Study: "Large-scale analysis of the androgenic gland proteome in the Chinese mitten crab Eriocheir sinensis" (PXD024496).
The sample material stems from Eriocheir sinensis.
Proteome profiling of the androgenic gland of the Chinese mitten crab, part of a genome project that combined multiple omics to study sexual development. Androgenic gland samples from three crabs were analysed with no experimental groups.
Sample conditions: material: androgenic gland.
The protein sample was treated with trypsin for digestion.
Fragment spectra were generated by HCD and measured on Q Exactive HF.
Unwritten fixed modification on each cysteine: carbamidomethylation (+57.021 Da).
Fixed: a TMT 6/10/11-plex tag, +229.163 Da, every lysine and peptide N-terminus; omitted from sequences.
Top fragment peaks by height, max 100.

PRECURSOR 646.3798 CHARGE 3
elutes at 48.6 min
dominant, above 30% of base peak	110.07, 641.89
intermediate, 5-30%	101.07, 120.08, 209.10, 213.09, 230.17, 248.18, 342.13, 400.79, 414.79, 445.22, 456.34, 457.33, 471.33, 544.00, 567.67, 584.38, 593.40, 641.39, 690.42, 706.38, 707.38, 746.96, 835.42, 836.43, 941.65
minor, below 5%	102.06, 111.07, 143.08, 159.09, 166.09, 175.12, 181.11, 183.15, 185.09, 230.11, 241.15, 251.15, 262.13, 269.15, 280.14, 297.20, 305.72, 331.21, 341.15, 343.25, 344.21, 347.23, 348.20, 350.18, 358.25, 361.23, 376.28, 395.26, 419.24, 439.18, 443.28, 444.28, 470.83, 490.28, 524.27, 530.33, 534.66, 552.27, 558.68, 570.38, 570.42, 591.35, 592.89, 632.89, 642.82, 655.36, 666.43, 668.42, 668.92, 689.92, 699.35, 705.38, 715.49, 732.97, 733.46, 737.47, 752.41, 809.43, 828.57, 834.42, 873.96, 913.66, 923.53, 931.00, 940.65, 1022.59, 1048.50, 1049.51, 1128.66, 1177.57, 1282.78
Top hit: KAGLLPEDPLHAAF, 0.99
PTMs: only the fixed ones; Molecular formula: C85[13C]8H147N19[15N]2O23; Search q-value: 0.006; Source protein: glutathione transferase (PGDS, I6LWU2); Residues: 74-87; Cleavage: one end was not made by the enzyme; Order taken from the database: K1-G3, P6-E7, H11-A13
Peaks accounted for:
* 102.06 = Imm-E
* 110.07 = Imm-H
* 120.08 = Imm-F
* 143.08 = int(AA)
* 166.09 = y1+
* 181.11 = int(HA-CO)
* 185.09 = int(DP-CO)
* 209.10 = int(HA)
* 213.09 = int(DP)
* 230.17 = intact tag
* 251.15 = int(LH)
* 280.14 = int(HAA)
* 342.13 = int(PED)
* 348.20 = int(PLH)
* 358.25 = b3++
* 414.79 = b4++
* 419.24 = int(PLHA)
* 439.18 = int(PEDP)
* 445.22 = y4+
* 471.33 = b5++
* 490.28 = int(PLHAA)
* 552.27 = int(PEDPL)
* 584.38 = b7++
* 632.89 = b8-H2O++
* 641.89 = b8++
* 655.36 = y6+
* 690.42 = b9++
* 715.49 = b3+
* 746.96 = b10++
* 828.57 = b4+
* 913.66 = a5+
* 941.65 = b5+
* 1282.78 = b8+